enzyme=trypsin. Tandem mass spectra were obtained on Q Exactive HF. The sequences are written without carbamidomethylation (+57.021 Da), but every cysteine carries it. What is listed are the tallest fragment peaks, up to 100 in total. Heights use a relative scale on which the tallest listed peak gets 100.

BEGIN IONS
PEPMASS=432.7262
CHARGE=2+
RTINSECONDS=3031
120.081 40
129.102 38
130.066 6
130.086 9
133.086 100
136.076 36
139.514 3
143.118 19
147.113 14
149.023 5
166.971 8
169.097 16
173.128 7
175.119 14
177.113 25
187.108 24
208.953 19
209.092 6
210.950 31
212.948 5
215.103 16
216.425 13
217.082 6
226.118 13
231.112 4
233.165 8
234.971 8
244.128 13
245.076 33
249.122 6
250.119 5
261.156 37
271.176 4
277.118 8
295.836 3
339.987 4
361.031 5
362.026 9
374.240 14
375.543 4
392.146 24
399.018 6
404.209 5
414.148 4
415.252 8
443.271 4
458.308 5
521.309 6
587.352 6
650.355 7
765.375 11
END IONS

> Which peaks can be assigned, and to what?
147.113 y_1; 261.156 y_2; 374.240 y_3; 521.309 y_4; 650.355 y_5; 765.375 y_6; 215.103 b_2; 129.102 y_1-18; 130.086 y_1-17; 244.128 y_2-17; 187.108 a_2; 392.146 internal DEF; 120.081 imm F

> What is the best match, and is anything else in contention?
VDEFLNK, almost certain, 99%

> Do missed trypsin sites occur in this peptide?
The peptide contains none.

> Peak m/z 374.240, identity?
m/z 374.240: y_3, the last 3 residues (LNK), charge 1+.

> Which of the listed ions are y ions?
y1, y2, y3, y4, y5 and y6.

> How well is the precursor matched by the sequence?
A theoretical m/z of 432.7267 puts the error at -1.2 ppm.